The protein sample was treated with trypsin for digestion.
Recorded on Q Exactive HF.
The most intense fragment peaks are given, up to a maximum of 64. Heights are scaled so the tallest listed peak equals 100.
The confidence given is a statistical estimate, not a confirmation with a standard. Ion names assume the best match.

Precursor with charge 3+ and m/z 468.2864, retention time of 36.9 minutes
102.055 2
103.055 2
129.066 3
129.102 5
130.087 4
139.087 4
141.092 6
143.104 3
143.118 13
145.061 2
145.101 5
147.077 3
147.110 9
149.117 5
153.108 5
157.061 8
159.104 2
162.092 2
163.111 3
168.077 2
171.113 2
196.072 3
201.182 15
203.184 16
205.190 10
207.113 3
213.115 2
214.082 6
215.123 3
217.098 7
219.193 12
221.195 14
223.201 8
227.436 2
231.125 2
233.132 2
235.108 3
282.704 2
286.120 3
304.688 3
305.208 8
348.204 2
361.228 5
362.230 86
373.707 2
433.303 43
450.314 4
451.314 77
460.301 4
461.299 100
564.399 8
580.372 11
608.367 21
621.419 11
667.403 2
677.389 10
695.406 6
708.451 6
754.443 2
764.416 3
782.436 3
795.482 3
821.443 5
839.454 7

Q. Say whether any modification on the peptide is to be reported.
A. Yes (an iTRAQ 8-plex tag on the N-terminus and an iTRAQ 8-plex tag on K8).

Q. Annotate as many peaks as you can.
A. 143.118 -> int(GL-CO); 145.061 -> int(SG); 171.113 -> int(GL); 207.113 -> int(FS-CO); 217.098 -> int(FS-H2O); 235.108 -> int(FS); 282.704 -> y2^2; 305.208 -> cleaved tag; 362.230 -> b1; 433.303 -> a2; 451.314 -> y1; 461.299 -> b2; 564.399 -> y2; 580.372 -> a3; 608.367 -> b3; 621.419 -> y3; 667.403 -> a4; 677.389 -> b4-H2O; 695.406 -> b4; 708.451 -> y4; 764.416 -> b5-H2O; 782.436 -> b5; 795.482 -> y5; 821.443 -> b6-H2O; 839.454 -> b6

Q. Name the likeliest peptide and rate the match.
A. {"(+304.21)-GVFSSGLK(+304.21)": "firm, 99%"}

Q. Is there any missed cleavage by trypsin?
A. Missed cleavages: none.